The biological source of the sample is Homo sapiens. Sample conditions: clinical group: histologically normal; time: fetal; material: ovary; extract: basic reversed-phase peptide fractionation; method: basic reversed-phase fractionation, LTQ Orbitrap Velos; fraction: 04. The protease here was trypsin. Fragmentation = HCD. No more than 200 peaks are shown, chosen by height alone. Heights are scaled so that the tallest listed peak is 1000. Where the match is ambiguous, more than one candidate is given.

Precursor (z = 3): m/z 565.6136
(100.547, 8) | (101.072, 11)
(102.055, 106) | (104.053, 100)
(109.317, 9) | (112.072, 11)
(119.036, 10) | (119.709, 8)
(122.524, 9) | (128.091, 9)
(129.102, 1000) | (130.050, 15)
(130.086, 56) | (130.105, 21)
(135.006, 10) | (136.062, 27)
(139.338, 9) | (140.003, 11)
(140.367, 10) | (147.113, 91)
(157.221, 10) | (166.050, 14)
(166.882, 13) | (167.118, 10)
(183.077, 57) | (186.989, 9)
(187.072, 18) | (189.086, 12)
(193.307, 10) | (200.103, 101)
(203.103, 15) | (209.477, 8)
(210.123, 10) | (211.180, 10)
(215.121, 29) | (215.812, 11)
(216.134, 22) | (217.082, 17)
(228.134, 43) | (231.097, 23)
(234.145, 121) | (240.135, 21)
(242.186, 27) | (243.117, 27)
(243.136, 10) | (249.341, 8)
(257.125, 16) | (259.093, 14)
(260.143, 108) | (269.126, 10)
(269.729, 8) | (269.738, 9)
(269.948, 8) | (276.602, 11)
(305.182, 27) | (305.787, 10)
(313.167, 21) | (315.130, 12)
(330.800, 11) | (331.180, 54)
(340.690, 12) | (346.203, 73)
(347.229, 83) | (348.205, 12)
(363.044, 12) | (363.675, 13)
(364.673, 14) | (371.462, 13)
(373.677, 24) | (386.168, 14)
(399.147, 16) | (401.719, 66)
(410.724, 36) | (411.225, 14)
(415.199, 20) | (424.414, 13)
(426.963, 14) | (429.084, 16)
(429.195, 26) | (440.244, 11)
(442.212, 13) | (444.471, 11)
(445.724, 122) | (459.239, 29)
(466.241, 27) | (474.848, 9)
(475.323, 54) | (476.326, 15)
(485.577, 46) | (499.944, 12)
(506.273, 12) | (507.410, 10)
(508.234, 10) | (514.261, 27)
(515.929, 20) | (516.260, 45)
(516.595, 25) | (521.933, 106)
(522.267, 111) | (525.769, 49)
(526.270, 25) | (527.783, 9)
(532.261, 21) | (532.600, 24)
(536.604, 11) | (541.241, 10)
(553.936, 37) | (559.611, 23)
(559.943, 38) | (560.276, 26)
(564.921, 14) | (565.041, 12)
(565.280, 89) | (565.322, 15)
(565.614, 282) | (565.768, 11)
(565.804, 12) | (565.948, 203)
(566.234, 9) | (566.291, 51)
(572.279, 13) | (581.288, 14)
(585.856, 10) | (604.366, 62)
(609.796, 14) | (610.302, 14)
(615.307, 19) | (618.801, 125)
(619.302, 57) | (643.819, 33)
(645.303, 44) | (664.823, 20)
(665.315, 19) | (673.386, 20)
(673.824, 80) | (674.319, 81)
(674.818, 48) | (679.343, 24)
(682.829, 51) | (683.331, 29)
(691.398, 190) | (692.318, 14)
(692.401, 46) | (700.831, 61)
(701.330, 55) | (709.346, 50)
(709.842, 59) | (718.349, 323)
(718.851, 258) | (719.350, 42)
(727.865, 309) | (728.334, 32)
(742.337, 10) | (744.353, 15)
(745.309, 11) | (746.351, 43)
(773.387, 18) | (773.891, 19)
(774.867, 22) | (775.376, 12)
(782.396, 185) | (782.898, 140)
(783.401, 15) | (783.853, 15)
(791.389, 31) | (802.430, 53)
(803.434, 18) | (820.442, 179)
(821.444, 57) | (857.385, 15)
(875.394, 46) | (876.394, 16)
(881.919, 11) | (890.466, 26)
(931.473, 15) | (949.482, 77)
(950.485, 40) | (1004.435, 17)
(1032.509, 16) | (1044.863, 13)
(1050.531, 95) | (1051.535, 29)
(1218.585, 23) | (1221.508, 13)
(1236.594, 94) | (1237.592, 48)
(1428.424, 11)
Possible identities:
1. MKAQGETEESEKLSK, high, 99%
Modified residues: none; Elemental formula: C69H119N19O28S; Calculated monoisotopic mass: 1693.8193 Da; Precursor mass error: -0.2 ppm; Protein match: Mediator of RNA polymerase II transcription subunit 1 (MED1, Q15648); Protein positions: 1-15; Species: Homo sapiens
Fragment matches:
147.113,y1
234.145,y2
347.229,y3
475.323,y4
604.366,y5
691.398,y6
346.203,y6 2+
820.442,y7
410.724,y7 2+
949.482,y8
1050.531,y9
525.769,y9 2+
1236.594,y11
618.801,y11 2+
682.829,y12 2+
718.349,y13 2+
782.396,y14 2+
521.933,y14 3+
260.143,b2
331.180,b3
459.239,b4
516.260,b5
645.303,b6
746.351,b7
373.677,b7 2+
875.394,b8
1004.435,b9
774.867,b14 2+
129.102,y1-H2O
130.086,y1-NH3
216.134,y2-H2O
673.386,y6-H2O
802.430,y7-H2O
401.719,y7-H2O 2+
931.473,y8-H2O
466.241,y8-H2O 2+
581.288,y10-H2O 2+
1218.585,y11-H2O
609.796,y11-H2O 2+
673.824,y12-H2O 2+
674.319,y12-NH3 2+
709.346,y13-H2O 2+
709.842,y13-NH3 2+
773.387,y14-H2O 2+
243.117,b2-NH3
313.167,b3-H2O
442.212,b4-NH3
728.334,b7-H2O
364.673,b7-H2O 2+
857.385,b8-H2O
429.195,b8-H2O 2+
559.611,prec-H2O 3+
559.943,prec-NH3 3+
565.614,prec 3+
187.072,internal-GE
189.086,internal-ES-CO
200.103,internal-AQ
203.103,internal-ET-CO
217.082,internal-ES
231.097,internal-ET
242.186,internal-KL
257.125,internal-AQG
259.093,internal-EE
315.130,internal-QGE
386.168,internal-AQGE
101.072,immonium Q
102.055,immonium E
104.053,immonium M
130.105,y1-H2O M+1
411.225,y7 2+ M+1
476.326,y4 M+1
522.267,y14 3+ M+1
526.270,y9 2+ M+1
560.276,prec-NH3 3+ M+1
565.948,prec 3+ M+1
610.302,y11-H2O 2+ M+1
619.302,y11 2+ M+1
674.818,y12-NH3 2+ M+1
683.331,y12 2+ M+1
692.401,y6 M+1
718.851,y13 2+ M+1
719.350,y13 2+ M+2
773.891,y14-H2O 2+ M+1
782.898,y14 2+ M+1
783.401,y14 2+ M+2
803.434,y7-H2O M+1
821.444,y7 M+1
876.394,b8 M+1
950.485,y8 M+1
1051.535,y9 M+1
1237.592,y11 M+1